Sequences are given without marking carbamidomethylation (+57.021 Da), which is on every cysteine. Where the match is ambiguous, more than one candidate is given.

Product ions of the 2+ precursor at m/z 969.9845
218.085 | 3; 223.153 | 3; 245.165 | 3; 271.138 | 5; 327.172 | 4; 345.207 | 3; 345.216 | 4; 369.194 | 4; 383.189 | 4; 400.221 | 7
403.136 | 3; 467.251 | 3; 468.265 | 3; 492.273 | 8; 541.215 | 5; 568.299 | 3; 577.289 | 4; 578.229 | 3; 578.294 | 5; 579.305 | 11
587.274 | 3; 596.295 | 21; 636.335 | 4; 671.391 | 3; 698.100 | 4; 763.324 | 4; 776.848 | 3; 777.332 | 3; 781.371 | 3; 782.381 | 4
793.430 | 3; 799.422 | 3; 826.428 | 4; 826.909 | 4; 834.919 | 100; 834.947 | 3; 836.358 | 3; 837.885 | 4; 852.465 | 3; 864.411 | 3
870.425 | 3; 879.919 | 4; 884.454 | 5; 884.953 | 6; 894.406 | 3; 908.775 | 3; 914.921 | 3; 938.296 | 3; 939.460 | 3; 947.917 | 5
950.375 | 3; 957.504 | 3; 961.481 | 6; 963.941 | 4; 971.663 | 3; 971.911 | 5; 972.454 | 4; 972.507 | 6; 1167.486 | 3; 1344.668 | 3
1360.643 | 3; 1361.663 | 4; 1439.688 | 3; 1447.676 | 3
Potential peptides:
1) GNVPVEGQTTYTISFTPK	0.90
Modifications: none; Precursor error: -9.8 ppm; Explained intensity: 55%; Backbone bonds with an ion: 9 of 17; Neutral mass: 1937.954 Da
What each peak is:
b3 271.138
y3 345.216
internal PVEG 383.189
b5 467.251
y4 492.273
a6 568.299
b6-H2O 578.294
y5 579.305
b6 596.295
b8 781.371
y7 793.430
y15++ 834.919
b9-H2O 864.411
y16++ 884.454
y16++ iso1 884.953
y8-NH3 939.460
prec-NH3++ 961.481
b13 1360.643
b14 1447.676

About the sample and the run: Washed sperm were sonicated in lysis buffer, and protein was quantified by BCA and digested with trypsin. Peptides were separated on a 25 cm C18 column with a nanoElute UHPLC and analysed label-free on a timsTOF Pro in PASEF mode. The sample: organism: Macaca fascicularis; material: sperm. Enzymatic digestion was performed using trypsin. Source instrument: timsTOF Pro.